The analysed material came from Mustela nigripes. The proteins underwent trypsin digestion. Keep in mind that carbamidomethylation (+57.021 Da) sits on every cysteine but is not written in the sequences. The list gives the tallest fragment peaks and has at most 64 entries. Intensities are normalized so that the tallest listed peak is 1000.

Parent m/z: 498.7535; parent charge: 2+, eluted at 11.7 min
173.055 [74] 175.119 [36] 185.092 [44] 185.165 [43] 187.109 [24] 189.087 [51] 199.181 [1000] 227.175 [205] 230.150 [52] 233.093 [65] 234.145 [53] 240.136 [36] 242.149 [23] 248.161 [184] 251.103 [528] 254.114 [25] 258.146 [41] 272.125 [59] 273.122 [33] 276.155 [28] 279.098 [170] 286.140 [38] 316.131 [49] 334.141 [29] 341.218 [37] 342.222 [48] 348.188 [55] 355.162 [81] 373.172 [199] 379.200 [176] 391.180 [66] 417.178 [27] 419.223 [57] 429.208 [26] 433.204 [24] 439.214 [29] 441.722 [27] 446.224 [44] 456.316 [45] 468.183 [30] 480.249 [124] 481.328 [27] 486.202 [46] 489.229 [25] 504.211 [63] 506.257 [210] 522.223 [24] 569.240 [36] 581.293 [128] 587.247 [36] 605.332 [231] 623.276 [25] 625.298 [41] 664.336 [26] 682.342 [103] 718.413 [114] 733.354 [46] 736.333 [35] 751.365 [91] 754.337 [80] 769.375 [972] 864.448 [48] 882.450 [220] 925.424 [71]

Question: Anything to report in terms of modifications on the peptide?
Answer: None.

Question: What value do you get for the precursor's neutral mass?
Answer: By the relation M = (m/z − 1.00728) × 2, M is 995.492 Da.

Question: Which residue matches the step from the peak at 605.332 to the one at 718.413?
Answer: The interval measures 113.081 and matches leucine or isoleucine (L/I), residue mass 113.084.

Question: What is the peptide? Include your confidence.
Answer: DYIVSANSK
ID confidence: 0.99

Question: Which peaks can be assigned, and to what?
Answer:
* 234.145 = y2
* 240.136 = internal VSA-H2O
* 251.103 = a2
* 258.146 = internal VSA
* 273.122 = internal SAN
* 279.098 = b2
* 348.188 = y3
* 419.223 = y4
* 489.229 = y5-NH3
* 506.257 = y5
* 605.332 = y6
* 718.413 = y7
* 864.448 = y8-NH3
Further peaks fit a co-eluting peptide: IISTTTMTK (2+), giving b2 227.175, y2 248.161, y3 379.200, y4 480.249, y5 581.293, y6 682.342, y7 769.375